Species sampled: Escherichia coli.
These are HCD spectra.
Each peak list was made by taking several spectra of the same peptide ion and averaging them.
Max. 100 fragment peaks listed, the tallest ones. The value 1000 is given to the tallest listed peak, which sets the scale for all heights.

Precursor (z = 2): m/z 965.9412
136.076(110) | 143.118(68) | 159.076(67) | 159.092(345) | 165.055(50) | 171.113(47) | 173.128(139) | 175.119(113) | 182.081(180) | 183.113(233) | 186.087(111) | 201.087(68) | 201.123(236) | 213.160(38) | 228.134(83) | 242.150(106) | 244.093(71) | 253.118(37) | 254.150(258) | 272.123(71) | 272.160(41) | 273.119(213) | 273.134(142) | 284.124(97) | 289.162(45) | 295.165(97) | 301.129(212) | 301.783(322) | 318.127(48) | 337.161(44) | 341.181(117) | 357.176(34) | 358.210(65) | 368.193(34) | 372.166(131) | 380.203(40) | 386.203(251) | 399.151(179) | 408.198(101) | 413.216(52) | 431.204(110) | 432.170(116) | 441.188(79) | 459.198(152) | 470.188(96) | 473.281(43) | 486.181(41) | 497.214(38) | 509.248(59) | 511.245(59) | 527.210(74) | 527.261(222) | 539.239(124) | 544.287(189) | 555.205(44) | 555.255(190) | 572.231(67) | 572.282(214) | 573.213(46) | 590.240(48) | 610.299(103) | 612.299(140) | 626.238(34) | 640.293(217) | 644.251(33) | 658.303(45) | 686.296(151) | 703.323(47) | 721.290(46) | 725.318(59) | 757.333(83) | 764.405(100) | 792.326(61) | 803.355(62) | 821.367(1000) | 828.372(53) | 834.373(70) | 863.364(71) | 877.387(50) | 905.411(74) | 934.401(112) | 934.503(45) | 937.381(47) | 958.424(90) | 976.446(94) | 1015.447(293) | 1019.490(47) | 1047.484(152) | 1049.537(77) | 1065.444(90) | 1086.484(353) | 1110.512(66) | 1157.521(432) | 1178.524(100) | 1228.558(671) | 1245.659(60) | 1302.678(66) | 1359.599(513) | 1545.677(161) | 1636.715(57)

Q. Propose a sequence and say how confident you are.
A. LSANWMAAAGHPGEDAGLY (confident)

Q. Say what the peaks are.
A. 821.367 [y8], 1228.558 [y13], 1359.599 [y14], 1157.521 [y12], 1086.484 [y11], 159.092 [W immonium], 1015.447 [y10], 254.150 [b3-H2O], 386.203 [b4], 201.123 [b2], 183.113 [b2-H2O], 572.282 [b5], 273.119 [internal SAN], 301.129 [internal NW], 555.255 [b5-NH3], 544.287 [a5], 182.081 [y1], 399.151 [internal PGED], 1545.677 [y15], 459.198 [internal SANW], 686.296 [b6-NH3], 273.134 [internal NW-CO], 173.128 [a2], 372.166 [internal ANW], 432.170 [internal NWM], 186.087 [internal AN], 136.076 [Y immonium], 242.150 [internal AGL], 284.124 [internal PGE], 295.165 [y2], 470.188 [internal PGEDA], 958.424 [y9], 757.333 [b7-NH3], 527.210 [internal PGEDAG], 244.093 [internal DAG], 143.118 [internal GL-CO], 159.076 [internal SA], 1110.512 [b11], 358.210 [a4], 803.355 [y8-H2O], 1636.715 [b17], 828.372 [b8-NH3], 318.127 [internal WM], 703.323 [b6], 171.113 [internal GL], 337.161 [internal AAGH], 272.160 [b3], 357.176 [internal DAGL], 368.193 [b4-H2O]

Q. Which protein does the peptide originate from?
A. Phosphoribosylformylglycinamidine synthase (purL, P15254), residues 736 to 754.

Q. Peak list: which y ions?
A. y1, y2, y8, y9, y10, y11, y12, y13, y14 and y15.

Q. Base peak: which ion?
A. The identity of the m/z 821.367 peak is y8: the last 8 residues (PGEDAGLY), charge 1+.

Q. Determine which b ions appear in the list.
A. b2, b3, b4, b5, b6, b11 and b17.